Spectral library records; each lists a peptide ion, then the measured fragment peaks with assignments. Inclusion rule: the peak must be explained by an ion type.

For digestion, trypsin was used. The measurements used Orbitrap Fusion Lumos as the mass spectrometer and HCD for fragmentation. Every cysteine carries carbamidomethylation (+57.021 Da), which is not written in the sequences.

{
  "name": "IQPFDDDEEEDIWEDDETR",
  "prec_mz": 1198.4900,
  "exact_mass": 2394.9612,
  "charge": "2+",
  "peaks": [[120.081,31,"imm(F)"],[175.119,40,"y1"],[225.124,19,"b2-NH3"],[242.150,33,"b2"],[276.167,32,"y2"],[360.156,36,"int(PFD)"],[405.210,31,"y3"],[475.183,36,"int(PFDD)"],[520.237,48,"y4"],[590.210,34,"int(PFDDD)"],[635.264,38,"y5"],[764.307,41,"y6"],[950.386,100,"y7"],[1063.469,64,"y8"],[1178.496,43,"y9"],[1307.537,36,"y10"],[1436.579,31,"y11"],[1565.621,31,"y12"],[1680.653,21,"y13"],[1910.703,24,"y15"],[2154.836,21,"y17"]]
}
ID confidence: firm, 99%

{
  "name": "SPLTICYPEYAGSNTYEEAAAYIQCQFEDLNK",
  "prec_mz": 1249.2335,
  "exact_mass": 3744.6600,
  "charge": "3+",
  "peaks": [[129.103,30,"y1-H2O"],[136.076,91,"imm(Y)"],[259.093,26,"int(EE)"],[261.156,63,"y2"],[289.097,35,"int(QC)"],[293.114,32,"int(EY)"],[374.241,33,"y3"],[381.214,58,"b4-H2O"],[399.224,51,"b4"],[489.268,69,"y4"],[494.298,59,"b5-H2O"],[512.309,25,"b5"],[618.311,47,"y5"],[672.339,37,"b6"],[765.381,63,"y6"],[817.392,49,"b7-H2O"],[835.403,73,"b7"],[1053.469,90,"y8"],[1061.499,40,"b9"],[1164.504,67,"y9-NH3"],[1181.528,78,"y9"],[1224.574,33,"b10"],[1277.597,23,"b11-H2O"],[1294.615,88,"y10"],[1295.612,100,"y10 M+1"],[1440.659,25,"y11-NH3"],[1457.673,87,"y11"],[1528.714,63,"y12"],[1599.751,39,"y13"]]
}
ID confidence: firm, 99%